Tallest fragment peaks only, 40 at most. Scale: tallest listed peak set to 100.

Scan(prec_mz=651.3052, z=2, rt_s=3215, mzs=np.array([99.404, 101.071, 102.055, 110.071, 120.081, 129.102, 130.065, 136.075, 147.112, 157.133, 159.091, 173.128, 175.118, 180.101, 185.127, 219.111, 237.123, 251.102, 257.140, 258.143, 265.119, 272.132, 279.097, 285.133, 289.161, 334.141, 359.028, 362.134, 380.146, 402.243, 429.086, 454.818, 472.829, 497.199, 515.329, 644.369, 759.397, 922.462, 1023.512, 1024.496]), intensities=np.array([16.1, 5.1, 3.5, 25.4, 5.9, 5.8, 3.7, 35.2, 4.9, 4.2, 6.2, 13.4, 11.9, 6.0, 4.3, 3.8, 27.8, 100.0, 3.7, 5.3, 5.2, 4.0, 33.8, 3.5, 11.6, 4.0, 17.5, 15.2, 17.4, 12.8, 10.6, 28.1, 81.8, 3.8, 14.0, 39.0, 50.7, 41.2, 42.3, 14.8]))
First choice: DYTYDELLNR
ID confidence: confident
Chemical formula: C57H84N14O21
Monoisotopic mass: 1300.5935 Da
Matched intensity: 63%
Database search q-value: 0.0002
Neutral mass: 1300.596 Da
Stretches of unproven order: D1-Y2
Assigned peaks: 175.118 = y1+ | 289.161 = y2+ | 402.243 = y3+ | 515.329 = y4+ | 644.369 = y5+ | 759.397 = y6+ | 922.462 = y7+ | 1023.512 = y8+ | 279.097 = b2+ | 380.146 = b3+ | 272.132 = y2-NH3+ | 362.134 = b3-H2O+ | 251.102 = a2+ | 237.123 = internal YT-CO | 265.119 = internal YT | 102.055 = imm(E) | 136.075 = imm(Y)

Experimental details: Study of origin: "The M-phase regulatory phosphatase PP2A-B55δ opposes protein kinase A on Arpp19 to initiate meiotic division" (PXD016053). Biological source: Xenopus laevis. Proteolysis: trypsin. Instrument of acquisition: Q Exactive Plus.